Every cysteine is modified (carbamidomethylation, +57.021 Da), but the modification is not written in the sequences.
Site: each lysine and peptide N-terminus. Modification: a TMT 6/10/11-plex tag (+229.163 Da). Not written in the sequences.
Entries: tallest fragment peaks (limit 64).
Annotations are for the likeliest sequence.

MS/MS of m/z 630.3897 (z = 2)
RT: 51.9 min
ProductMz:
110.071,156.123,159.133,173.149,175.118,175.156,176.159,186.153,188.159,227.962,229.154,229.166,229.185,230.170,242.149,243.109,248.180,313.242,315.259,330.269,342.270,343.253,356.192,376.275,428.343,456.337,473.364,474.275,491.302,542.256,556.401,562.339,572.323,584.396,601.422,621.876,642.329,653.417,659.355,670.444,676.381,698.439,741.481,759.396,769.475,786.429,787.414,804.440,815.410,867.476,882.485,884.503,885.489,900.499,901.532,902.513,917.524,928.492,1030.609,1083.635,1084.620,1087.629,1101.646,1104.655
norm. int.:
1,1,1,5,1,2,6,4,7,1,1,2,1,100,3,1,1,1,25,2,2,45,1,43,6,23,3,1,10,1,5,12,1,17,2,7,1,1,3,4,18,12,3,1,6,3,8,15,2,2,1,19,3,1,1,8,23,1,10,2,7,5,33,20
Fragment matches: 376.275 y1+ +K | 491.302 y2+ +D | 562.339 y3+ +A | 676.381 y4+ +N | 804.440 y5+ +Q | 917.524 y6+ +L | 343.253 b1+ +L | 456.337 b2+ +L | 584.396 b3+ +Q | 698.439 b4+ +N | 769.475 b5+ +A | 884.503 b6+ +D | 474.275 y2-NH3+ | 659.355 y4-NH3+ | 786.429 y5-H2O+ | 787.414 y5-NH3+ | 900.499 y6-NH3+ | 867.476 b6-NH3+ | 315.259 a1+ | 428.343 a2+ | 556.401 a3+ | 670.444 a4+ | 741.481 a5+ | 621.876 p-NH3++ | 242.149 internal LQ | 243.109 internal QN | 356.192 internal LQN | 230.170 cleaved tag
Sequence: LLQNADK
Confidence in the match: 0.99
Competing matches: none in contention
Mods: only the fixed ones | Chemical formula: C50[13C]8H100N12[15N]2O16 | Calculated mass: 1258.7651 Da | Error: -0.2 ppm | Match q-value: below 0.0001 | Measured neutral mass: 1258.765 Da

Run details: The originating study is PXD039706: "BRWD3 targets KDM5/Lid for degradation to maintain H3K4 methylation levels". The analysed material came from Drosophila melanogaster. Conditions of this sample: material: embryos; time: 18-24 h after egg laying; extract: anti-HA immunoprecipitation; mixed conditions: BRWD3-HA IP and Oregon-R control IP, 3 replicates each. The enzyme used for digestion was trypsin. Instrument and fragmentation method: Orbitrap Fusion, HCD.